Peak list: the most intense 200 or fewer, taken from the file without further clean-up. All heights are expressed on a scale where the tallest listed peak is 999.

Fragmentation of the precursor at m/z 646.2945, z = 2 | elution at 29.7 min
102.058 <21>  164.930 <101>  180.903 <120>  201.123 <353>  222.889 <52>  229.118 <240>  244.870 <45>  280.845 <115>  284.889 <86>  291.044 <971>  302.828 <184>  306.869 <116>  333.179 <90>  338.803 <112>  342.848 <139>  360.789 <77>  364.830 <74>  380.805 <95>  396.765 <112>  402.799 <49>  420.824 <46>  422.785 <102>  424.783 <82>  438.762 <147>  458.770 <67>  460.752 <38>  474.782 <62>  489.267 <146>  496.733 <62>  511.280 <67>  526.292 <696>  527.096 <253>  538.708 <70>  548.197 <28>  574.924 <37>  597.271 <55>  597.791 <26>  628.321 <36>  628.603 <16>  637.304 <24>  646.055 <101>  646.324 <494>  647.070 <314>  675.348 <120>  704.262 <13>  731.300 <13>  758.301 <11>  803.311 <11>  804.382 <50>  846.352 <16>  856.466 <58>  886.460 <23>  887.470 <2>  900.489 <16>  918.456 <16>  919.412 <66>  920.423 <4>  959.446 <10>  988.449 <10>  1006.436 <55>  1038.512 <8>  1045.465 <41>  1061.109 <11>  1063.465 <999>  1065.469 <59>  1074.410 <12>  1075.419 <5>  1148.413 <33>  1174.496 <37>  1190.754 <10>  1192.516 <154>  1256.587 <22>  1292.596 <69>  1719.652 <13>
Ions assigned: 333.179 (y3 +DAK), 489.267 (y5 +GV), 675.348 (y6 +W), 804.382 (y7 +E), 919.412 (y8 +D), 1006.436 (y9 +S), 1063.465 (y10 +G), 1192.516 (y11 +E), 229.118 (b2 +VE), 803.311 (b7), 1074.410 (b10 +GVD), 988.449 (y9-H2O), 1045.465 (y10-H2O), 1174.496 (y11-H2O), 201.123 (a2), 637.304 (parent-H2O 2+), 920.423 (y8 iso1), 1075.419 (b10 iso1)
Suggested sequence: VEGSDEWGVDAK [near certain]
Chemical formula: C55H82N14O22; Monoisotopic mass: 1290.5728 Da; Mass error: +1.3 ppm; Cleavages seen: 9 of 11; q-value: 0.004; Species: Fasciola hepatica; Order not fixed by the main ion series: G8-V9, A11-K12

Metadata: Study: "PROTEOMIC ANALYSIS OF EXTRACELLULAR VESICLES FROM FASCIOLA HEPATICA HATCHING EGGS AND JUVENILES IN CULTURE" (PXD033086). The specimen is from Fasciola hepatica. Experimental condition: material: extracellular vesicles from excretory-secretory products; extract: size exclusion chromatography EV fractions 4-7, tryptic digest. The digestion used trypsin. Instrument used: TripleTOF 6600.